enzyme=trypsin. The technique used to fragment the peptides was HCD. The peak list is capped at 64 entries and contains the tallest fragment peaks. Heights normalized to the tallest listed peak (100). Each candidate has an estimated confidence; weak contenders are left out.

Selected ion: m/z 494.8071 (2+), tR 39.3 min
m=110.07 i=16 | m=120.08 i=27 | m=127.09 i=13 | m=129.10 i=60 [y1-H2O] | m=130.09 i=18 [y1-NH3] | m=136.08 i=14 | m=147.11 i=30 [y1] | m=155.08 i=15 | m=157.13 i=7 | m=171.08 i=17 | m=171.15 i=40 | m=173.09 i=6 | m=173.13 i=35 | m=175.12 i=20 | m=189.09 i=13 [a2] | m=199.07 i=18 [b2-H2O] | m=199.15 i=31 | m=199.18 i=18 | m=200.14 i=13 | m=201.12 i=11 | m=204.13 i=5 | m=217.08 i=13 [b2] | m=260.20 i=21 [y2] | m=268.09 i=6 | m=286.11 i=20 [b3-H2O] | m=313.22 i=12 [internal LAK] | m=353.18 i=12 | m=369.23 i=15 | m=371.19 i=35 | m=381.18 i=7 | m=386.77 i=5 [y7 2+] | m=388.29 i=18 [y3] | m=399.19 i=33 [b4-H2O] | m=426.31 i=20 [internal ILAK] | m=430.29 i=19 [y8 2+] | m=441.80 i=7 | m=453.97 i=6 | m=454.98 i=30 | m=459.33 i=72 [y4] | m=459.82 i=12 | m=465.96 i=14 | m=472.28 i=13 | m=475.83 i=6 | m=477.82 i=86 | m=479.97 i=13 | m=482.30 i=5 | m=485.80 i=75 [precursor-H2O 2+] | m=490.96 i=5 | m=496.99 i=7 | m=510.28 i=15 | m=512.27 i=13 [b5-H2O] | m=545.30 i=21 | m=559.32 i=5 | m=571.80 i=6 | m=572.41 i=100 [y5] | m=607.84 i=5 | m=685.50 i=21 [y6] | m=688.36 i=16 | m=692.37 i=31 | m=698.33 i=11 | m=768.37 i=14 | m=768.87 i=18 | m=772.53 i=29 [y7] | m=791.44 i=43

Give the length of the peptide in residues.
The peptide has 9 residues.

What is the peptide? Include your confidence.
ESSILAKLK, probability 0.99

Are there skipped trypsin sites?
1 (after K7).

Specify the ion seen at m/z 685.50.
m/z 685.50 is assigned as y6, that is, the last 6 residues (ILAKLK), charge 1+.

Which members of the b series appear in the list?
b2.